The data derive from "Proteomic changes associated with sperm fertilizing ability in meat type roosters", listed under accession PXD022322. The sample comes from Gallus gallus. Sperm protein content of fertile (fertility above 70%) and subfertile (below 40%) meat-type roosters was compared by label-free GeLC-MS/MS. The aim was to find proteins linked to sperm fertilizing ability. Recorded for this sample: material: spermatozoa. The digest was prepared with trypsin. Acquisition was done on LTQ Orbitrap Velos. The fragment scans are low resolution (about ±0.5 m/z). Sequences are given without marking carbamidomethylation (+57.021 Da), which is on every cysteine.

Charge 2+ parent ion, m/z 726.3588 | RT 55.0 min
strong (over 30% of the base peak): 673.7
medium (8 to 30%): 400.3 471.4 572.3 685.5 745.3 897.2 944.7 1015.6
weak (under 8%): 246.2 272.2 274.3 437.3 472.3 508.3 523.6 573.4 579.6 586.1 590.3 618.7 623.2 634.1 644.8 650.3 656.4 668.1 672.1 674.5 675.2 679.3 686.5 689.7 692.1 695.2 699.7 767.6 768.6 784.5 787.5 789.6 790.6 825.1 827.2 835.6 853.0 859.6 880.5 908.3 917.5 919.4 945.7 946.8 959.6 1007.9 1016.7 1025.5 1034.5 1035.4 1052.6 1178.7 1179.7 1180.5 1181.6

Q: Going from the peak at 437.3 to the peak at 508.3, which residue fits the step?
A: Difference 71.0, in line with alanine (A) (residue mass 71.0).

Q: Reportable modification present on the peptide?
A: No modifications to list.

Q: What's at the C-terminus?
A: Arginine (R).

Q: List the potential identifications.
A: CLYACVLTAQPR (confidence 99%)

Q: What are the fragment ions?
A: {"y6": 685.5, "y5": 572.3, "y8": 944.7, "y3": 400.3, "y9": 1015.6, "y4": 471.4, "b3": 437.3, "y10": 1178.7, "y9 iso1": 1016.7, "y6 iso1": 686.5, "b9": 1052.6, "y7": 784.5, "a2": 246.2, "y2": 272.2, "y10 iso1": 1179.7, "y5 iso1": 573.4, "b4": 508.3, "y8 iso1": 945.7, "b9-H2O": 1034.5, "b7": 880.5, "b2": 274.3, "y4 iso1": 472.3, "b5-H2O": 650.3, "b9-H2O iso1": 1035.4}